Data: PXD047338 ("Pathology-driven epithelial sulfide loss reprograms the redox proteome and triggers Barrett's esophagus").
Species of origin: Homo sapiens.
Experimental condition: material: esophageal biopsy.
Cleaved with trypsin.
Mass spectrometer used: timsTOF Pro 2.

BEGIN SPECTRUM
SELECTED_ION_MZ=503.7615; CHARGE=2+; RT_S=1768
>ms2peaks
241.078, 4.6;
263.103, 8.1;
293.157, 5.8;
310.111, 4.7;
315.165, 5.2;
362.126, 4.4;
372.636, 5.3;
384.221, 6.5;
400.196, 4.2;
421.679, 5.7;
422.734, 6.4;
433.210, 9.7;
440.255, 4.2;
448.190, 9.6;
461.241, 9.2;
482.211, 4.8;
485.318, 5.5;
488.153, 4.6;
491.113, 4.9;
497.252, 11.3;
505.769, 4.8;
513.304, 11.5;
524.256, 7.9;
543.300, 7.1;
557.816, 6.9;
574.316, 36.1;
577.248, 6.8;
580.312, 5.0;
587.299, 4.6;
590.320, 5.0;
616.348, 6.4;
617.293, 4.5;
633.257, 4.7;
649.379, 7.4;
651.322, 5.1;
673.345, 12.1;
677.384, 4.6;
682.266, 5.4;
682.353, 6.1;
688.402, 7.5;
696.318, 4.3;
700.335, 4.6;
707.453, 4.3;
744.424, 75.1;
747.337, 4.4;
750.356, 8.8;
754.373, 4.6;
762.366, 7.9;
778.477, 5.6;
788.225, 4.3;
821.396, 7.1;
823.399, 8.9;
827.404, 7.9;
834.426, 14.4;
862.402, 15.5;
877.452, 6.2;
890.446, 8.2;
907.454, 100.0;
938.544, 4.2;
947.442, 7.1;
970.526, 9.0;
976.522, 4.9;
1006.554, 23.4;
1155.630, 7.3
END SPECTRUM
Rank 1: VM(diox)GLIEGQK [good]
Mods: dioxidation on M2
Elemental formula: C42H75N11O15S
Calculated mass: 1005.5165 Da
Matched intensity: 38%
Bonds covered: 4 of 8
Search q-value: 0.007
Protein's organism: Homo sapiens
Order taken from the database: G3-L4, E6-K9
Labelled peaks:
  263.103 b2
  315.165 y3-NH3
  433.210 b4
  461.241 y4
  574.316 y5
  744.424 y7
  907.454 y8